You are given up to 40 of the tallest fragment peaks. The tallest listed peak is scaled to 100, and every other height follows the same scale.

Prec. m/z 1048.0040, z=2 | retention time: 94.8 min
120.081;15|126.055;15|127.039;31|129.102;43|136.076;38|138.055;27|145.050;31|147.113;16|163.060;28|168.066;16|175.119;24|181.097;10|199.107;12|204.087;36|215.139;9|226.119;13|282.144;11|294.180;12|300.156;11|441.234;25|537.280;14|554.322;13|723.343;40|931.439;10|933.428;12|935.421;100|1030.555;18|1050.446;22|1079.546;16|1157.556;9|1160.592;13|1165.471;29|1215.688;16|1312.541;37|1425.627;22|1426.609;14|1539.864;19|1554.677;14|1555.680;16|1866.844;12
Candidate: KTPTLELFDDPDGESFQR
Reliability: 99%
Competing matches: nothing close
Intensity explained: 48%
Backbone bonds with an ion: 10 of 17
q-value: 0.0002
Organism: Tenebrio molitor
Order not shown by the fragments: K1-T2, P3-L5, P11-D12, G13-E14, S15-Q17
Peak identities: 120.081 F immonium, 175.119 y1, 282.144 internal TPT-H2O, 300.156 internal TPT, 441.234 internal PTLE, 537.280 y4, 554.322 internal PTLEL, 723.343 y6, 933.428 y16^2+, 935.421 y8, 1050.446 y9, 1160.592 b10, 1165.471 y10, 1312.541 y11, 1425.627 y12, 1554.677 y13, 1555.680 y13 iso1

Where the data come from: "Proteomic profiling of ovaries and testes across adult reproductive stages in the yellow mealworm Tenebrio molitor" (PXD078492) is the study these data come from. This one is from Tenebrio molitor. Sample details: material: ovary; time: 1 days post-eclosion. The digest was prepared with trypsin. The peptide ions were fragmented by HCD; the mass spectrometer was Q Exactive HF.